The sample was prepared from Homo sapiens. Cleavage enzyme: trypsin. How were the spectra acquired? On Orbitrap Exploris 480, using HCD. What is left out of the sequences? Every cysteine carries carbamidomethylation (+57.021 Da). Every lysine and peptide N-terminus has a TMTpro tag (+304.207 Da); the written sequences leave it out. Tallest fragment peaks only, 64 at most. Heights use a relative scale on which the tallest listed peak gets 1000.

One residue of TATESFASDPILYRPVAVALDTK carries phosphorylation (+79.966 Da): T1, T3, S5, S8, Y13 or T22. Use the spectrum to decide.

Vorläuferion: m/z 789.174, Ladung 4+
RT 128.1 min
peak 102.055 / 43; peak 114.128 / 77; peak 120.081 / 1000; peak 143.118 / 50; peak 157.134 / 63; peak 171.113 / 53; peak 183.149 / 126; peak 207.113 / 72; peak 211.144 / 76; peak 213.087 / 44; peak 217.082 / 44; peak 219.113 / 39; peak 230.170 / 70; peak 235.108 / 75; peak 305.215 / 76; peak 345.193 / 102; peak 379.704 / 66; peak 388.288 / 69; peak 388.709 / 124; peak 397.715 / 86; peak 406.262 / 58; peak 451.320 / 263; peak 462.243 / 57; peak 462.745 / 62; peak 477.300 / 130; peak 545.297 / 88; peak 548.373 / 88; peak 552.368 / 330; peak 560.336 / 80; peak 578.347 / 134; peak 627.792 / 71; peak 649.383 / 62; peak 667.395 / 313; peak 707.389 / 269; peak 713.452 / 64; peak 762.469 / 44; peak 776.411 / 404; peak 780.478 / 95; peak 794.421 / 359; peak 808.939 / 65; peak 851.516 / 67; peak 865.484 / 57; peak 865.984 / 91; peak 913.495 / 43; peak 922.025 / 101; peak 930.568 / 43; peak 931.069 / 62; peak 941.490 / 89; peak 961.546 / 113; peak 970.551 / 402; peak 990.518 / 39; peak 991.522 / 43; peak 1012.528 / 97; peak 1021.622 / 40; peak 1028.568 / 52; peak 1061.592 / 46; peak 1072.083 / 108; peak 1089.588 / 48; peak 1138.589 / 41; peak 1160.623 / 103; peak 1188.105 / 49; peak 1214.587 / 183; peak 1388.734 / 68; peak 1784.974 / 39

y13++ at 922.025, y14++ at 970.551 and b9 at 1214.587 can be matched with the modification on Y13, but not with it on S8. Localization to Y13 is in line with b5 at 794.421, y14++ at 970.551 and b9 at 1214.587; localization to S5 is not. Y13 accounts for y2 at 552.368, y3 at 667.395 and y4 at 780.478, which T22 cannot do. Site = Y13; peptide = TATESFASDPILY[Phospho]RPVAVALDTK.

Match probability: 99%
Assignments: 451.320: y1 | 552.368: y2 | 667.395: y3 | 780.478: y4 | 851.516: y5 | 1021.622: y7 | 808.939: y11++ | 865.484: y12++ | 922.025: y13++ | 970.551: y14++ | 406.262: b1 | 477.300: b2 | 578.347: b3 | 707.389: b4 | 794.421: b5 | 941.490: b6 | 1012.528: b7 | 1214.587: b9 | 649.383: y3-H2O | 762.469: y4-H2O | 961.546: y14-H2O++ | 560.336: b3-H2O | 776.411: b5-H2O | 913.495: a6 | 143.118: internal-VA-CO | 171.113: internal-VA | 183.149: internal-PI-CO | 207.113: internal-SF-CO | 211.144: internal-PI | 213.087: internal-DP | 217.082: internal-ES | 219.113: internal-FA | 235.108: internal-SF | 102.055: Imm-E | 120.081: Imm-F | 305.215: tag ion | 865.984: y12++ isotope